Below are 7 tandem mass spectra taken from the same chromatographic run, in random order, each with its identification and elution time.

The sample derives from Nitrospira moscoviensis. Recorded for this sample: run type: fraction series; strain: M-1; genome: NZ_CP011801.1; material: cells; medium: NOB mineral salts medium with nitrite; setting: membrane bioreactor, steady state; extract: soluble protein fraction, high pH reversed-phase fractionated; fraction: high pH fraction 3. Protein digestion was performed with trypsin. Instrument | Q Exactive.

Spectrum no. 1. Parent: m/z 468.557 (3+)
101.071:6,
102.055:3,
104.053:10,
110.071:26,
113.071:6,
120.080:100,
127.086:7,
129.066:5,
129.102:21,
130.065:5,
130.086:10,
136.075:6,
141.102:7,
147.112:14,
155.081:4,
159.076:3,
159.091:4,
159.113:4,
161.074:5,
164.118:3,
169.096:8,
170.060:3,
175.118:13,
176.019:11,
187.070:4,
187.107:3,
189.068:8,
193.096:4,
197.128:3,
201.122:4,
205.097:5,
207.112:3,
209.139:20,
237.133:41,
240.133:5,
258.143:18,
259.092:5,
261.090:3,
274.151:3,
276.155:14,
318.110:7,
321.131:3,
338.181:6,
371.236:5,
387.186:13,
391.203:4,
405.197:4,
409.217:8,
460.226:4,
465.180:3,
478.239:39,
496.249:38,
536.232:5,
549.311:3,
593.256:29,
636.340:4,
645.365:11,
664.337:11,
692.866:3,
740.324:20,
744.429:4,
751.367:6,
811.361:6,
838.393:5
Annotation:
  102.055 E immonium
  104.053 M immonium
  110.071 H immonium
  120.080 F immonium
  129.102 y1-H2O
  130.086 y1-NH3
  141.102 internal PA-CO
  147.112 y1
  159.076 internal AS
  161.074 internal GM-CO
  169.096 internal PA
  189.068 internal GM
  201.122 internal VT
  205.097 internal FG
  209.139 a2
  237.133 b2
  258.143 y2-H2O
  259.092 internal EE
  261.090 internal ME
  276.155 y2
  318.110 internal GME
  338.181 b3
  387.186 y3-H2O
  391.203 b4-H2O
  405.197 y3
  409.217 b4
  465.180 internal FGME
  478.239 b5-H2O
  496.249 b5
  536.232 y4
  593.256 y5
  636.340 a7
  664.337 b7
  740.324 y6
  811.361 y7
Best hit: HVTASPAFGMEEK [high, 99%]
Eluted at 29.2 min

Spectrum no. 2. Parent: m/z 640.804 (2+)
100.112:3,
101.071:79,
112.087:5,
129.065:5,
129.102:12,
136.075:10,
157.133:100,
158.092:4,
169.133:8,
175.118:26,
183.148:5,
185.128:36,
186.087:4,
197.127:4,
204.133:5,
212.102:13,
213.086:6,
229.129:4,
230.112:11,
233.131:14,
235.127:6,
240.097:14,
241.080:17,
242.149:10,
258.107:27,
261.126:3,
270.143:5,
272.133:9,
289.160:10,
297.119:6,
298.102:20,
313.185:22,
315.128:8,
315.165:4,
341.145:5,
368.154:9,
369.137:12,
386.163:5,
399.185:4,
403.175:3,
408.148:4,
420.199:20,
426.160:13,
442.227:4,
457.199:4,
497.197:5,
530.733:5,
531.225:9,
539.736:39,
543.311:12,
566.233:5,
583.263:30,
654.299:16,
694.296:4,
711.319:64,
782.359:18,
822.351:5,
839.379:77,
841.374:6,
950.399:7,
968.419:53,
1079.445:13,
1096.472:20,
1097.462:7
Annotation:
  101.071 Q immonium
  112.087 R-NH3 immonium
  129.065 internal GA
  136.075 Y immonium
  157.133 a2
  158.092 y1-NH3
  175.118 y1
  185.128 b2
  186.087 internal GAG
  230.112 internal QE-CO
  240.097 internal QE-H2O
  242.149 internal IQ
  258.107 internal QE
  272.133 y2-NH3
  289.160 y2
  297.119 internal QEG-H2O
  313.185 b3
  315.128 internal QEG
  386.163 internal QEGA
  403.175 y3-NH3
  420.199 y3
  442.227 b4
  539.736 y10-H2O^2+
  566.233 y4-NH3
  583.263 y4
  654.299 y5
  694.296 y6-NH3
  711.319 y6
  782.359 y7
  822.351 y8-NH3
  839.379 y8
  968.419 y9
  1079.445 y10-NH3
  1096.472 y10
Best hit: AIQEGAGAYMNR [high, 99%]
Eluted at 33.1 min

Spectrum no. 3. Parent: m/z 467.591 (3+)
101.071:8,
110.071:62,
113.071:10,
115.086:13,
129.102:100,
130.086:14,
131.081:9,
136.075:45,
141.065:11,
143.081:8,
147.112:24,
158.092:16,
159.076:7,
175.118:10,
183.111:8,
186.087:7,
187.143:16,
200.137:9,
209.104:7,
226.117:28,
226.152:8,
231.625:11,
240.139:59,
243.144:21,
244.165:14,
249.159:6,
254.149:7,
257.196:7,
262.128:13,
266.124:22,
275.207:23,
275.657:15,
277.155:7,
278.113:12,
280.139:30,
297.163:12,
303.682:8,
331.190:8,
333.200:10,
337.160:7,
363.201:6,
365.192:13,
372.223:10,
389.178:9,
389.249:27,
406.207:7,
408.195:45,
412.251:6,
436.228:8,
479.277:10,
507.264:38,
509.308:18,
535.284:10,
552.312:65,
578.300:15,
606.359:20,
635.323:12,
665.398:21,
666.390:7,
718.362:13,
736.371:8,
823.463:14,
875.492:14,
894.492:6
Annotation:
  101.071 Q immonium
  110.071 H immonium
  115.086 a2
  129.102 y1-H2O
  130.086 y1-NH3
  131.081 internal GT-CO
  136.075 Y immonium
  141.065 internal GT-H2O
  143.081 b2
  147.112 y1
  159.076 internal GT
  209.104 internal AH
  243.144 internal NK
  249.159 internal LY-CO
  257.196 y2-H2O
  262.128 b3-H2O
  266.124 internal HQ
  275.207 y2
  277.155 internal LY
  278.113 internal YN
  280.139 b3
  333.200 y5^2+
  337.160 internal AHQ
  365.192 internal HQV
  372.223 y3-NH3
  389.249 y3
  406.207 internal YNK
  408.195 b4
  436.228 internal AHQV
  507.264 b5
  535.284 y4-NH3
  552.312 y4
  578.300 b6
  635.323 b7
  665.398 y5
  718.362 b8-H2O
  736.371 b8
  823.463 y7
  894.492 y8
Best hit: AAHQVAGTLYNKK [high, 99%]
Apparently also in the isolation window: NANTKPTAPPPAPK (3+, m/z 468.59): b2 186.087, y2 244.165, y4 412.251, y5 509.308, y6 606.359, y9 875.492
Eluted at 10.9 min

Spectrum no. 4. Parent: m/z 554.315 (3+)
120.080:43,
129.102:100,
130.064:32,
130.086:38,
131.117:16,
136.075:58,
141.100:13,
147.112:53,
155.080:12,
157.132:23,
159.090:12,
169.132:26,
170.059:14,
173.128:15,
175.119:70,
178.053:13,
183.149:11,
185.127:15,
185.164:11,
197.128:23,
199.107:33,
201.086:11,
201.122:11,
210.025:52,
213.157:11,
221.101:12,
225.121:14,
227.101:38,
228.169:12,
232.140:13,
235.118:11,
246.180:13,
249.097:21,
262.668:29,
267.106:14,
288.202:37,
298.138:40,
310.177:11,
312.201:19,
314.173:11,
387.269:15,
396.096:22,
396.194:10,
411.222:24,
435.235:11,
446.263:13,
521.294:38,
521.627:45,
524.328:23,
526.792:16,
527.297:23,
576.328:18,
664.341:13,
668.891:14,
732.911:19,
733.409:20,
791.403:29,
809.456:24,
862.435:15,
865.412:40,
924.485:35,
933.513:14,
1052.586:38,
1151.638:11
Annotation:
  169.132 a2
  175.119 y1
  197.128 b2
  262.668 y4^2+
  288.202 y2
  298.138 internal PEA
  312.201 y5^2+
  387.269 y3
  411.222 internal PEAL
  521.294 y14^3+
  521.627 y14^3+ iso1
  524.328 y4
  526.792 y9^2+
  576.328 y10^2+
  732.911 y13^2+
  733.409 y13^2+ iso1
  809.456 y7
  924.485 y8
  1052.586 y9
  1151.638 y10
Best hit: VPEALVKDGEVHVIR [high, 99%]
Eluted at 43.0 min

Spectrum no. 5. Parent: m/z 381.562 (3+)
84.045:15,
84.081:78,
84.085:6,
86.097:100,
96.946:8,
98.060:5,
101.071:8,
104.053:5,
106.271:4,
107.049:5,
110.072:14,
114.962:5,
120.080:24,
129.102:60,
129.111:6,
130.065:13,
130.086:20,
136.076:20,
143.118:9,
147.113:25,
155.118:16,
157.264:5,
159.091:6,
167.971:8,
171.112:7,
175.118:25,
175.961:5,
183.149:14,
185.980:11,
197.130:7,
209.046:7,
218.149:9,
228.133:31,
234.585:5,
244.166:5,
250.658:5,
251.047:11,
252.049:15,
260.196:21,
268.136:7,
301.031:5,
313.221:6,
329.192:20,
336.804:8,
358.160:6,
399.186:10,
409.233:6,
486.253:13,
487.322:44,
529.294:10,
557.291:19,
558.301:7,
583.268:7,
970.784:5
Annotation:
  84.045 E-H2O immonium
  84.081 K-NH3 immonium
  86.097 L/I immonium
  129.102 y1-H2O
  130.086 y1-NH3
  147.113 y1
  228.133 internal AVG
  244.166 y5^2+
  260.196 y2
  358.160 internal VEE
  486.253 b4
  487.322 y5
  529.294 a5
  557.291 b5
Best hit: KVEEAVGGLLK [high, 99%]
Eluted at 34.3 min

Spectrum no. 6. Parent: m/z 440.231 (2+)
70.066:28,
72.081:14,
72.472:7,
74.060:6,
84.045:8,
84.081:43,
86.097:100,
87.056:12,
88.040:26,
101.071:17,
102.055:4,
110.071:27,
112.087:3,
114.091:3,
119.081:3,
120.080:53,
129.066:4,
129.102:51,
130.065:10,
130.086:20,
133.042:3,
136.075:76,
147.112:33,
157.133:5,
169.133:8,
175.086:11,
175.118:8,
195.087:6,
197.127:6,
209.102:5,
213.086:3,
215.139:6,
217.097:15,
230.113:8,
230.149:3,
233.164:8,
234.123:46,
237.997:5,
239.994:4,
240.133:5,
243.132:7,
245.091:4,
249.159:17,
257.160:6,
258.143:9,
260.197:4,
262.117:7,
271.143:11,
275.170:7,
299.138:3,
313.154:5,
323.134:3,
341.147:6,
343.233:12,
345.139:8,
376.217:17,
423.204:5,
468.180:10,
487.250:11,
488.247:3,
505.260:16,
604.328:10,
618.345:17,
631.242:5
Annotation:
  74.060 T immonium
  84.045 E-H2O immonium
  84.081 K-NH3 immonium
  86.097 L/I immonium
  87.056 a1
  101.071 Q immonium
  102.055 E immonium
  120.080 F immonium
  129.102 y1-H2O
  130.086 y1-NH3
  147.112 y1
  234.123 a2
  245.091 b2-NH3
  257.160 y2-H2O
  258.143 y2-NH3
  262.117 b2
  275.170 y2
  376.217 y3
  487.250 y4-H2O
  505.260 y4
  618.345 y5
Best hit: NFLETQK [high, 99%]
Eluted at 22.5 min

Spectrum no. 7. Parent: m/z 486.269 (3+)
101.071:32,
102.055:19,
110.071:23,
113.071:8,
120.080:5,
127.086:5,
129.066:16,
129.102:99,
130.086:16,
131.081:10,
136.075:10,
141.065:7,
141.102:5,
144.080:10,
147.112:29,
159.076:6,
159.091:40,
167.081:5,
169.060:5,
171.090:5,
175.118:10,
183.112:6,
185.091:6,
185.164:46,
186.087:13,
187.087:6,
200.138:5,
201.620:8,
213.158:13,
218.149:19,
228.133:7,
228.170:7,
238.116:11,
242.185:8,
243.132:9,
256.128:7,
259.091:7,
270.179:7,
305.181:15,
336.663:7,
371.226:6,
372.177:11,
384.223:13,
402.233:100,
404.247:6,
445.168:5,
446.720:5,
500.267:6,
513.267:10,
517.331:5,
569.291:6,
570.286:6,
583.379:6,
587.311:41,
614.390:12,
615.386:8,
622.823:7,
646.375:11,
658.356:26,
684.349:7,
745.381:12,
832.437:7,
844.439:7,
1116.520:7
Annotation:
  101.071 Q immonium
  102.055 E immonium
  129.066 internal AG
  129.102 y1-H2O
  130.086 y1-NH3
  131.081 internal SA-CO
  141.065 internal SA-H2O
  147.112 y1
  159.076 internal SA
  167.081 internal PS-H2O
  185.091 internal PS
  185.164 a2
  186.087 internal GQ
  200.138 y2-H2O
  201.620 y4^2+
  213.158 b2
  218.149 y2
  228.170 internal VK
  238.116 internal PSA-H2O
  242.185 internal KL
  243.132 internal LE
  256.128 internal PSA
  259.091 internal EE
  305.181 y3
  371.226 internal KLE
  372.177 internal LEE
  384.223 y4-H2O
  402.233 y4
  500.267 internal KLEE
  513.267 y5-NH3
  570.286 y6-NH3
  583.379 b5
  587.311 y6
  622.823 y12^2+
  745.381 y8
Best hit: LVKLEESAGQPSAK [high, 99%]
Eluted at 23.8 min